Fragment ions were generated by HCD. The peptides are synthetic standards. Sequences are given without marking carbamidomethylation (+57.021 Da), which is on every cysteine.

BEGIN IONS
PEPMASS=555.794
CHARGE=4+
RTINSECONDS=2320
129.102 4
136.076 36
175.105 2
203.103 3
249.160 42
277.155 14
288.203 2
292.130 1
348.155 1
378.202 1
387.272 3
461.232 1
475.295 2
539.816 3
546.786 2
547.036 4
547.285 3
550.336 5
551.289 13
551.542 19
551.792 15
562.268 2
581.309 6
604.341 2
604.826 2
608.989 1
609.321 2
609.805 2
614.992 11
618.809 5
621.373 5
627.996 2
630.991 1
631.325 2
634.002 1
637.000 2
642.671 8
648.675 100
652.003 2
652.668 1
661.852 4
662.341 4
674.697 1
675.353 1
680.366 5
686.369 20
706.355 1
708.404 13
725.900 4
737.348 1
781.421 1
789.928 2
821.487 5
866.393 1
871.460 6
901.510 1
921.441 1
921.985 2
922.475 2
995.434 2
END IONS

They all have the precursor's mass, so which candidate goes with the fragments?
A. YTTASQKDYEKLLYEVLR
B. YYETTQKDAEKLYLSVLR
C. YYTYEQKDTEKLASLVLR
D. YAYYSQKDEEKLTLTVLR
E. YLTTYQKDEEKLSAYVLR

Option E.

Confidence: 99%
Peak assignments:
136.08,Imm-Y
203.10,int. TT
249.16,a2
277.16,b2
288.20,y2
292.13,int. YQ
378.20,b3
387.27,y3
475.30,y8^2
539.82,y9^2
550.34,y4
551.29,precursor-H2O^4
551.54,precursor-NH3^4
551.79,precursor-NH3^4 iso1
581.31,y14^3
604.34,y10^2
614.99,y15^3
621.37,y5
648.68,y16^3
661.85,y11^2
686.37,y17^3
708.40,y6
725.90,y12^2
781.42,y13-NH3^2
789.93,y13^2
821.49,y7
871.46,y14^2
921.99,y15^2